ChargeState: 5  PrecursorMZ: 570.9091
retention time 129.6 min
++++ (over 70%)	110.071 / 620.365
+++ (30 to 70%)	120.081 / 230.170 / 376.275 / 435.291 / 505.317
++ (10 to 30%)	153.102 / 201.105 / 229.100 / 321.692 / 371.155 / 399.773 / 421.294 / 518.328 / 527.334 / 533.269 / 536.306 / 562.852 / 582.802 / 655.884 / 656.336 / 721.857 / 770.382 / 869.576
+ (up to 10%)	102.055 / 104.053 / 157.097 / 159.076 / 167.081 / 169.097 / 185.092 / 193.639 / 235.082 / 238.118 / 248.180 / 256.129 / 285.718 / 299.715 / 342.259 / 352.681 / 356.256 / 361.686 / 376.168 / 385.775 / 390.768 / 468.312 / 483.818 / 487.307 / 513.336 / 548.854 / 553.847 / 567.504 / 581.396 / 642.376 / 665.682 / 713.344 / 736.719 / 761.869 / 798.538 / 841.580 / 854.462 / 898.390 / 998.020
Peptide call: [+229.1629]-RVIISAPSADAPM[+15.9949]FVM[+15.9949]GVNQEK[+229.1629] (prob. 99%)
Modifications: a TMT 6/10/11-plex tag on the N-terminus, oxidation on M13, oxidation on M16 and a TMT 6/10/11-plex tag on K22
Mass error: -3.3 ppm
Backbone bonds with an ion: 12 of 21
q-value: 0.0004
From protein: glyceraldehyde-3-phosphate dehydrogenase (phosphorylating) (Gm6498, Q8BJ40)
Location: 70-91
Protein's organism: Mus musculus
Precursor neutral mass: 2849.509 Da
Fragment matches: [(376.275, "y(1)"), (505.317, "y(2)"), (193.639, "b(1)^2+"), (299.715, "b(3)^2+"), (356.256, "b(4)^2+"), (798.538, "b(5)"), (399.773, "b(5)^2+"), (869.576, "b(6)"), (435.291, "b(6)^2+"), (483.818, "b(7)^2+"), (527.334, "b(8)^2+"), (562.852, "b(9)^2+"), (620.365, "b(10)^2+"), (655.884, "b(11)^2+"), (487.307, "y(2)-H2O"), (468.312, "b(2)-NH3"), (581.396, "b(3)-NH3"), (390.768, "b(5)-H2O^2+"), (518.328, "b(8)-H2O^2+"), (553.847, "b(9)-H2O^2+"), (841.580, "a(6)"), (567.504, "precursor-NH3^5+"), (157.097, "GV internal"), (159.076, "SA internal"), (167.081, "PS-H2O internal"), (169.097, "AP internal"), (185.092, "PS internal"), (238.118, "SAP-H2O internal"), (256.129, "SAP internal"), (371.155, "PSAD internal"), (102.055, "immonium E"), (104.053, "immonium M"), (120.081, "immonium F"), (230.170, "whole tag")]

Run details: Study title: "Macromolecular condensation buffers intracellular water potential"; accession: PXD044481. The sample analysed here came from Mus musculus. Recorded for this sample: material: primary lung fibroblasts; tmt channels: control, hypoosmotic, hyperosmotic, low temperature, high temperature (duplicates) mixed in one run. The protease here was trypsin. Recorded with HCD fragmentation (instrument: Q Exactive).